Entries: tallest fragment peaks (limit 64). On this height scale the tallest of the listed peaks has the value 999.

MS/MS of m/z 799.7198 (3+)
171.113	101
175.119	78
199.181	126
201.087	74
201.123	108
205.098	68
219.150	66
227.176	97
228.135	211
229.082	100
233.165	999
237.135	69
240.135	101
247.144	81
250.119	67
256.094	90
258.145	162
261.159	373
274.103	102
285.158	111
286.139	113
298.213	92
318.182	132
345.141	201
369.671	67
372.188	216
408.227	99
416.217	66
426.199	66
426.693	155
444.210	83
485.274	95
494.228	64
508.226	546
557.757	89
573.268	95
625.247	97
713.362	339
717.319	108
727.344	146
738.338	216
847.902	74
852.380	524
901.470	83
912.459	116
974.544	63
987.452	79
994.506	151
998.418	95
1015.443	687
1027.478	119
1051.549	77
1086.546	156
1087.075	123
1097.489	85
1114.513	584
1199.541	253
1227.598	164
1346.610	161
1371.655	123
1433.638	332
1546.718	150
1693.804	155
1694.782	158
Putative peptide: LFGTDAVFLSFGDDK[Carbamidomethyl]GFDFNK (moderate)
Observed mass: 2396.138 Da
Peak identities:
171.113	101 = unassigned
175.119	78 = unassigned
199.181	126 = unassigned
201.087	74 = unassigned
201.123	108 = unassigned
205.098	68 = unassigned
219.150	66 = unassigned
227.176	97 = unassigned
228.135	211 = unassigned
229.082	100 = unassigned
233.165	999 = a2
237.135	69 = unassigned
240.135	101 = unassigned
247.144	81 = unassigned
250.119	67 = unassigned
256.094	90 = internal GTD-H2O
258.145	162 = unassigned
261.159	373 = b2
274.103	102 = internal GTD
285.158	111 = unassigned
286.139	113 = internal DAV
298.213	92 = unassigned
318.182	132 = b3
345.141	201 = internal GTDA
369.671	67 = unassigned
372.188	216 = unassigned
408.227	99 = y3
416.217	66 = unassigned
426.199	66 = unassigned
426.693	155 = unassigned
444.210	83 = unassigned
485.274	95 = unassigned
494.228	64 = unassigned
508.226	546 = unassigned
557.757	89 = unassigned
573.268	95 = unassigned
625.247	97 = unassigned
713.362	339 = unassigned
717.319	108 = y12²⁺
727.344	146 = y6
738.338	216 = unassigned
847.902	74 = unassigned
852.380	524 = unassigned
901.470	83 = unassigned
912.459	116 = y7
974.544	63 = unassigned
987.452	79 = unassigned
994.506	151 = unassigned
998.418	95 = unassigned
1015.443	687 = unassigned
1027.478	119 = y8
1051.549	77 = b10
1086.546	156 = unassigned
1087.075	123 = unassigned
1097.489	85 = unassigned
1114.513	584 = unassigned
1199.541	253 = y10
1227.598	164 = unassigned
1346.610	161 = y11
1371.655	123 = unassigned
1433.638	332 = y12
1546.718	150 = y13
1693.804	155 = y14
1694.782	158 = unassigned

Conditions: Sample source (organism): Bombyx mori. Sample conditions: material: whole animal; time: egg, freshly laid (white); stage: egg. Enzyme used for proteolysis: trypsin. Acquired on Orbitrap Exploris 480 with HCD.